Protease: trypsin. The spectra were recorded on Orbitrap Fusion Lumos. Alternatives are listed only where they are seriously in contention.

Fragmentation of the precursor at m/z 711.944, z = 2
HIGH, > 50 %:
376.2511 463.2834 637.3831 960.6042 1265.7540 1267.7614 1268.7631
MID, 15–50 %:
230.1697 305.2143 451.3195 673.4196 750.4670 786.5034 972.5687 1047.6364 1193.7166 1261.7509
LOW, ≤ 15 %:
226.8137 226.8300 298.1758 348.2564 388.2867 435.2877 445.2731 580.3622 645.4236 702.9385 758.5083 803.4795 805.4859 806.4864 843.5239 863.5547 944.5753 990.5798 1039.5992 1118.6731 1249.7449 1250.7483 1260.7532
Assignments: 451.3195 y1, 580.3622 y2, 637.3831 y3, 750.4670 y4, 863.5547 y5, 960.6042 y6, 1047.6364 y7, 376.2511 b1, 463.2834 b2, 673.4196 b4, 786.5034 b5, 843.5239 b6, 972.5687 b7, 445.2731 b2-H2O, 348.2564 a1, 435.2877 a2, 645.4236 a4, 758.5083 a5, 944.5753 a7, 702.9385 precursor-H2O++, 298.1758 SPL internal, 305.2143 cleaved tag
Likeliest peptide: [TMTpro]-ASPLLGEK[TMTpro]
Reliability: 0.99
Also possible: none found
Formula: C52[13C]14H113N11[15N]4O18; Theoretical neutral mass: 1421.8739 Da; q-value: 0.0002; Order not shown by the fragments: none